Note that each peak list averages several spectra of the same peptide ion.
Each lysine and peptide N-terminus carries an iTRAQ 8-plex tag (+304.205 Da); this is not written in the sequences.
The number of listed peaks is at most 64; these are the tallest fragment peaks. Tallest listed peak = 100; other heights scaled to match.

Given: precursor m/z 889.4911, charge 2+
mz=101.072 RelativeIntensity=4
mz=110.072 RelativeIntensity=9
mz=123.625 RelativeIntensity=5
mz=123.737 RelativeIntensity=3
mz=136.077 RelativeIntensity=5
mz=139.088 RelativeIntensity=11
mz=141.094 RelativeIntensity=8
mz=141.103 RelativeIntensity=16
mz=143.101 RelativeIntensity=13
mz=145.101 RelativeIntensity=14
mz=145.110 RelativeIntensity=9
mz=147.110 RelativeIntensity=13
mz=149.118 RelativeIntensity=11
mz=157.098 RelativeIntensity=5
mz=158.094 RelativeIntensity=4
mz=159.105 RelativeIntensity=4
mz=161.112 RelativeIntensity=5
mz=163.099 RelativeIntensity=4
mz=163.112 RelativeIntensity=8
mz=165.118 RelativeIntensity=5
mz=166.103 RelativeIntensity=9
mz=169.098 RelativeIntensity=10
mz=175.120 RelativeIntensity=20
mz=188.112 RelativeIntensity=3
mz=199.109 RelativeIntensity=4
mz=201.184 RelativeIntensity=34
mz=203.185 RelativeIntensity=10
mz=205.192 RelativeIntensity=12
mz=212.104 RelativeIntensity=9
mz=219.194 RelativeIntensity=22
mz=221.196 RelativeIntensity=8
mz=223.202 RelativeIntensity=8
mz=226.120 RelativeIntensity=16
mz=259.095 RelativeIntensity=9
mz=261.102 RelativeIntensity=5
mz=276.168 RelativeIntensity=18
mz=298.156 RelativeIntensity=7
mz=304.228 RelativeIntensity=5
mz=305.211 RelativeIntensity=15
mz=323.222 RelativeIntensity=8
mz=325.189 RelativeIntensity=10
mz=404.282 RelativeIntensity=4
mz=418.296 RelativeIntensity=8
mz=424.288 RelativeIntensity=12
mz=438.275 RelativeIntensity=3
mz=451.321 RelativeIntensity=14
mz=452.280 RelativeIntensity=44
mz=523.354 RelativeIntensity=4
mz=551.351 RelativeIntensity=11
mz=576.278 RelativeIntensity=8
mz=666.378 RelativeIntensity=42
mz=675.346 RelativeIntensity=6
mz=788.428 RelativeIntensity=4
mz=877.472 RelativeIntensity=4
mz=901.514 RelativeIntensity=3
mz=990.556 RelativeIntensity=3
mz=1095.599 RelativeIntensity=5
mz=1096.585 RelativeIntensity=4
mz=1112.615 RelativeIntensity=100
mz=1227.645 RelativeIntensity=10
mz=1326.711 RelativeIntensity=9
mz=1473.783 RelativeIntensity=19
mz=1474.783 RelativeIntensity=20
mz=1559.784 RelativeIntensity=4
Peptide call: FVDPNLLVGNETR - 0.99
Mods: only the fixed ones | Molecular formula: C72[13C]7H128N21[15N]O24 | Intensity explained: 48% | Backbone bonds with an ion: 9 of 12 | Protein match: Selenide, water dikinase (selD, P16456) | Order not shown by the fragments: P4-N5, G9-E11
Annotation:
157.098 internal VG
158.094 y1-NH3
175.120 y1
212.104 internal PN
276.168 y2
305.211 tag ion
325.189 internal PNL
424.288 a1
438.275 internal PNLL
452.280 b1
523.354 a2
551.351 b2
576.278 y5
666.378 b3
675.346 y6
788.428 y7
877.472 b5
901.514 y8
990.556 b6
1095.599 y10-NH3
1096.585 y10-NH3 13C
1112.615 y10
1227.645 y11
1326.711 y12

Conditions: Organism: Escherichia coli. How were the ions fragmented? By HCD.